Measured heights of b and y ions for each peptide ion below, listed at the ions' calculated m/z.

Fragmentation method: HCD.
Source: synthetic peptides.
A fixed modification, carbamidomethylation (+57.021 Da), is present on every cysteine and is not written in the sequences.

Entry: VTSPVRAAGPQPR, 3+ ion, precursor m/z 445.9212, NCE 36
• 175.119   230 = y1
• 201.123   280 = b2
• 249.145   30 = y4++
• 272.172   170 = y2
• 400.230   20 = y3
• 426.744   40 = y8++
• 476.278   100 = y9++
• 497.283   60 = y4
• 524.804   559 = y10++
• 554.305   170 = y5
• 568.320   999 = y11++
• 618.844   829 = y12++
• 625.342   120 = y6
• 696.379   240 = y7

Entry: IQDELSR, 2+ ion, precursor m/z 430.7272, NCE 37
• 175.119   380 = y1
• 242.150   90 = b2
• 262.151   280 = y2
• 357.177   20 = b3
• 375.235   360 = y3
• 504.278   649 = y4
• 619.305   999 = y5
• 747.363   490 = y6

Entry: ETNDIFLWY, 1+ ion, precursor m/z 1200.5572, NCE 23
• 368.160   110 = y2
• 460.167   60 = b4
• 573.251   250 = b5
• 628.313   200 = y4
• 720.320   659 = b6
• 833.404   999 = b7
• 1019.483   939 = b8

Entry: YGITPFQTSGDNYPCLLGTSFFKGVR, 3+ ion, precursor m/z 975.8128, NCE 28
• 175.119   183 = y1
• 221.092   338 = b2
• 274.187   28 = y2
• 331.209   253 = y3
• 334.176   464 = b3
• 377.224   28 = y6++
• 420.740   28 = y7++
• 435.224   563 = b4
• 459.304   113 = y4
• 471.264   42 = y8++
• 499.775   141 = y9++
• 532.277   42 = b5
• 556.317   127 = y10++
• 606.372   127 = y5
• 612.859   56 = y11++
• 679.345   42 = b6
• 692.874   28 = y12++
• 741.400   535 = y13++
• 753.441   113 = y6
• 807.404   70 = b7
• 822.932   98 = y14++
• 840.473   239 = y7
• 879.953   42 = y15++
• 908.451   56 = b8
• 937.467   28 = y16++
• 941.520   183 = y8
• 965.978   70 = y17++
• 995.483   14 = b9
• 998.542   999 = y9
• 1009.494   141 = y18++
• 1052.505   42 = b10
• 1060.017   197 = y19++
• 1111.626   408 = y10
• 1124.047   98 = y20++
• 1167.532   42 = b11
• 1197.581   42 = y21++
• 1224.710   141 = y11
• 1246.107   394 = y22++
• 1281.575   84 = b12
• 1296.631   56 = y23++
• 1298.115   113 = b23++
• 1384.741   70 = y12
• 1444.638   141 = b13
• 1481.793   422 = y13
• 1644.857   28 = y14
• 1758.900   42 = y15

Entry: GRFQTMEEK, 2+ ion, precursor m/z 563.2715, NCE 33
• 147.113   641 = y1
• 214.130   57 = b2
• 276.155   264 = y2
• 295.656   57 = b5++
• 405.198   57 = y3
• 489.257   151 = b4
• 536.238   57 = y4
• 590.305   377 = b5
• 637.286   75 = y5
• 721.345   415 = b6
• 850.388   999 = b7
• 912.413   94 = y7
• 979.430   471 = b8

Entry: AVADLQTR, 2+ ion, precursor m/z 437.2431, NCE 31
• 171.113   230 = b2
• 175.119   50 = y1
• 242.150   40 = b3
• 276.167   40 = y2
• 357.177   20 = b4
• 404.225   80 = y3
• 517.309   390 = y4
• 632.336   260 = y5
• 703.373   999 = y6
• 802.442   20 = y7

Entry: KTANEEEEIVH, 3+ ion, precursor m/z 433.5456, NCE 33
• 156.077   999 = y1
• 230.150   50 = b2
• 255.145   470 = y2
• 301.187   70 = b3
• 368.229   150 = y3
• 415.230   80 = b4
• 497.272   140 = y4
• 544.273   200 = b5
• 626.314   150 = y5
• 673.315   60 = b6
• 755.357   20 = y6
• 802.358   10 = b7

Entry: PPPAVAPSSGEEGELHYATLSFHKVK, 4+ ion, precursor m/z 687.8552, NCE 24
• 147.113   30 = y1
• 195.113   50 = b2
• 246.181   20 = y2
• 363.203   70 = b4
• 373.221   30 = y6++
• 374.276   20 = y3
• 429.763   20 = y7++
• 444.247   10 = y11+++
• 462.271   290 = b5
• 480.287   10 = y8++
• 511.335   50 = y4
• 533.308   999 = b6
• 543.963   60 = y14+++
• 586.977   70 = y15+++
• 597.338   20 = y10++
• 629.992   30 = y16+++
• 648.999   150 = y17+++
• 658.404   50 = y5
• 665.867   120 = y11++
• 678.009   180 = y18+++
• 717.393   180 = b8
• 722.409   120 = y12++
• 739.371   519 = y20+++
• 745.436   70 = y6
• 763.050   80 = y21+++
• 786.930   60 = y13++
• 792.382   30 = b23+++
• 804.425   100 = b9
• 815.441   460 = y14++
• 852.103   150 = y24+++
• 858.520   20 = y7
• 859.905   20 = b17++
• 861.446   120 = b10
• 868.103   20 = b25+++
• 879.962   330 = y15++
• 884.454   70 = y25+++
• 895.423   20 = b18++
• 944.484   140 = y16++
• 959.567   10 = y8
• 972.994   250 = y17++
• 990.489   90 = b11
• 1002.489   20 = b20++
• 1016.510   180 = y18++
• 1030.604   30 = y9
• 1060.026   140 = y19++
• 1108.553   120 = y20++
• 1119.532   20 = b12
• 1193.668   30 = y10

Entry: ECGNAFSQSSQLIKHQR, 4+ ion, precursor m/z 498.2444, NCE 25
• 175.119   10 = y1
• 303.178   10 = y2
• 366.212   10 = y9+++
• 408.898   30 = y10+++
• 437.909   80 = y11+++
• 440.236   50 = y3
• 461.145   20 = b4
• 486.932   30 = y12+++
• 505.299   120 = y8++
• 532.182   310 = b5
• 548.815   559 = y9++
• 567.632   20 = y15+++
• 568.331   30 = y4
• 612.844   270 = y10++
• 656.360   999 = y11++
• 679.250   50 = b6
• 681.415   30 = y5
• 729.894   70 = y12++

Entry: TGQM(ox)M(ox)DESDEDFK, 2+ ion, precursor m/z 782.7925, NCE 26
• 147.113   296 = y1
• 159.076   99 = b2
• 287.135   370 = b3
• 294.181   999 = y2
• 409.208   333 = y3
• 434.170   370 = b4
• 435.180   49 = y7++
• 538.251   308 = y4
• 566.211   49 = y9++
• 581.206   136 = b5
• 639.729   493 = y10++
• 653.278   210 = y5
• 696.233   197 = b6
• 703.758   641 = y11++
• 732.269   407 = y12++
• 740.310   579 = y6
• 825.275   148 = b7
• 869.352   308 = y7
• 912.307   49 = b8
• 984.379   432 = y8
• 1027.334   111 = b9
• 1131.415   382 = y9
• 1156.377   74 = b10
• 1271.404   234 = b11
• 1278.450   370 = y10
• 1418.472   49 = b12

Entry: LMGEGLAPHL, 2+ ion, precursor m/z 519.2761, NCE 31
• 245.132   220 = b2
• 269.161   300 = y2
• 302.153   120 = b3
• 366.214   999 = y3
• 437.251   210 = y4
• 550.335   60 = y5
• 607.356   290 = y6
• 736.399   70 = y7
• 793.420   979 = y8
• 924.461   200 = y9

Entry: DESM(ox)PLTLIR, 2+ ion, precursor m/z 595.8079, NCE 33
• 175.119   70 = y1
• 245.077   120 = b2
• 288.203   30 = y2
• 332.109   100 = b3
• 356.739   60 = y6++
• 401.287   40 = y3
• 430.257   30 = y7++
• 479.144   20 = b4
• 502.335   100 = y4
• 615.419   40 = y5
• 712.472   999 = y6
• 859.507   40 = y7
• 946.539   50 = y8